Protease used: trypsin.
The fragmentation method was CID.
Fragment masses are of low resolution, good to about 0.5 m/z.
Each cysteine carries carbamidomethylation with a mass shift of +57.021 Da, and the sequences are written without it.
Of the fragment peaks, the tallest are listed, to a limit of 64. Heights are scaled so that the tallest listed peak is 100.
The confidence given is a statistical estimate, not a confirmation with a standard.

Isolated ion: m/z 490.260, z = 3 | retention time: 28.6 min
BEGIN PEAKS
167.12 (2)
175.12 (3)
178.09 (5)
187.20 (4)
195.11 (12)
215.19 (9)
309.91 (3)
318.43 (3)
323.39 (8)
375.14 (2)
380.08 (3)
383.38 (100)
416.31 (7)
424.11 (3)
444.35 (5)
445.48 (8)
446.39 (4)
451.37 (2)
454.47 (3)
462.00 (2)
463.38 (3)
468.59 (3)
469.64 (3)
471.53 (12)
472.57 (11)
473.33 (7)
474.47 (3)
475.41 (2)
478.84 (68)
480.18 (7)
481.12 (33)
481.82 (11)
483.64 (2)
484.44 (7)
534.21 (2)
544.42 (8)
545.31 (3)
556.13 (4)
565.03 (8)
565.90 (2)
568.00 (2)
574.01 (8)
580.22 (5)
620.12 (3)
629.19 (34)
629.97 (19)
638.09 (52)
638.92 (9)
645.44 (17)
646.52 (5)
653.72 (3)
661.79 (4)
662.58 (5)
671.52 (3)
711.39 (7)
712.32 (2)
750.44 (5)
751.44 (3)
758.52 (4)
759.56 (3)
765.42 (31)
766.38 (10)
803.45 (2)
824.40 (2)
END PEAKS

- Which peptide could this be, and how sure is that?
  GHQQEMLTQIRK, 0.99

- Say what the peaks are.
  y9^3 (383.38), y10^2 (638.09), y5 (645.44), b2 (195.11), y11^3 (471.53), y9^2 (574.01), y4 (544.42), y7^2 (445.48), b6 (711.39), y3 (416.31), b5 (580.22), y5 13C (646.52), y6 (758.52), y4 13C (545.31), y6 13C (759.56), b8^2 (463.38), b4 (451.37), b7 (824.40), b6 13C (712.32), a2 (167.12)